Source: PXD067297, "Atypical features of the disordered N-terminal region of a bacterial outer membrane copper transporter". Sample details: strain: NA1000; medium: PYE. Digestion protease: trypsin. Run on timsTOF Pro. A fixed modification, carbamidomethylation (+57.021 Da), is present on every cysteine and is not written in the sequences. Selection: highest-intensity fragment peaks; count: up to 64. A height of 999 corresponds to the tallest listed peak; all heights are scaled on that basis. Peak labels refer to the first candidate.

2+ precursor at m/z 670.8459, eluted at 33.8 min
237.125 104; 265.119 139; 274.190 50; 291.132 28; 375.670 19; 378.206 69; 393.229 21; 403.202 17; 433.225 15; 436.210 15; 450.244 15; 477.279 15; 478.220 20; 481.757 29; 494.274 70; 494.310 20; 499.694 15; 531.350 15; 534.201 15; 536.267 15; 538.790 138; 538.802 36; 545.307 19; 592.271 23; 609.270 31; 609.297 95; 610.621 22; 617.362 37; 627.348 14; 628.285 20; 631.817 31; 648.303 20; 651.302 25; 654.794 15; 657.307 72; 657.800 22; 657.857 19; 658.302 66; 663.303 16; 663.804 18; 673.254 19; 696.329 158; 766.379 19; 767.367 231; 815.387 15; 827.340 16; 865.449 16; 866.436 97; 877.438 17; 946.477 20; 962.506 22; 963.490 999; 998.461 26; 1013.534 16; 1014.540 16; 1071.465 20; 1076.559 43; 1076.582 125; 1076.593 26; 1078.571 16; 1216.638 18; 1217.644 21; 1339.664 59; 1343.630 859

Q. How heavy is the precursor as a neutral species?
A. Using (m/z − 1.00728) × 2, the mass is 1339.677 Da.

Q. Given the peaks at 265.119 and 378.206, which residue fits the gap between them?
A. Difference 113.087, in line with leucine or isoleucine (L/I) (residue mass 113.084).

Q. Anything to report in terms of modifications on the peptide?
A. Yes. Present: deamidation on N8.

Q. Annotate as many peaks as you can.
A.
a2+	237.125
b2+	265.119
y7-NH3++	375.670
b3+	378.206
y3+	393.229
y4+	494.274
y10++	538.790
y5-NH3+	592.271
y5+	609.297
b6-H2O+	627.348
y6+	696.329
y7+	767.367
y8+	866.436
y9-NH3+	946.477
y9+	963.490
y10+	1076.582

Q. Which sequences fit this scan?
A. TYLPVASN[Deamidated]TAFR [99%]

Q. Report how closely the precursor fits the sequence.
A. The calculated m/z comes out at 670.8459, for an error of 0.0 ppm.

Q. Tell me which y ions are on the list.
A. y3, y4, y5, y6, y7, y8, y9 and y10.

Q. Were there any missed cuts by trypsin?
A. Missed sites: 0.